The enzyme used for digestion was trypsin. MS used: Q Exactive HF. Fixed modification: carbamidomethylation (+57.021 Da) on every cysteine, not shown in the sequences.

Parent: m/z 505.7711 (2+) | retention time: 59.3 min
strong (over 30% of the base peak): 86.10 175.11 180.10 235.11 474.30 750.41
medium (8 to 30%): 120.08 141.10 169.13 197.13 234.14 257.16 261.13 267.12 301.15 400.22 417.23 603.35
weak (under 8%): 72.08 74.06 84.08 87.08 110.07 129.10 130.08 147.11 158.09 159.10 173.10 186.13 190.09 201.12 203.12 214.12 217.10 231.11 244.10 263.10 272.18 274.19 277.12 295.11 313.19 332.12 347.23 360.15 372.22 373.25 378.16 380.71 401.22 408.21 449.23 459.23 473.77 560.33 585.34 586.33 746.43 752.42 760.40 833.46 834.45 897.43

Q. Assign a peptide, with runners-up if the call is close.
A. IM[+15.9949]FETVVR
Assignment confidence: 99%
Not ruled out: -

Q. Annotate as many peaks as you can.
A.
- immonium V, 72.08
- immonium T, 74.06
- immonium L/I, 86.10
- immonium F, 120.08
- y1-NH3, 158.09
- b2-CH4SO, 197.13
- y2-NH3, 257.16
- b2, 261.13
- y2, 274.19
- FET-H2O internal, 360.15
- y3, 373.25
- FET internal, 378.16
- y7-CH4SO++, 417.23
- y7++, 449.23
- precursor-CH4SO++, 473.77
- y4, 474.30
- y5-H2O, 585.34
- y5, 603.35
- y6, 750.41

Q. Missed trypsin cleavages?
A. No.

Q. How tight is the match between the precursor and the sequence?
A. The calculated m/z is 505.7706, so the error is +1.0 ppm.

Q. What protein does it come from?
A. Glucose-6-phosphate isomerase (pgi, Q04IA2, Streptococcus pneumoniae), residues 324 to 331.

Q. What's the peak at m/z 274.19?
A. You are looking at y2 at m/z 274.19, which corresponds to the last 2 residues (VR), charge 1+.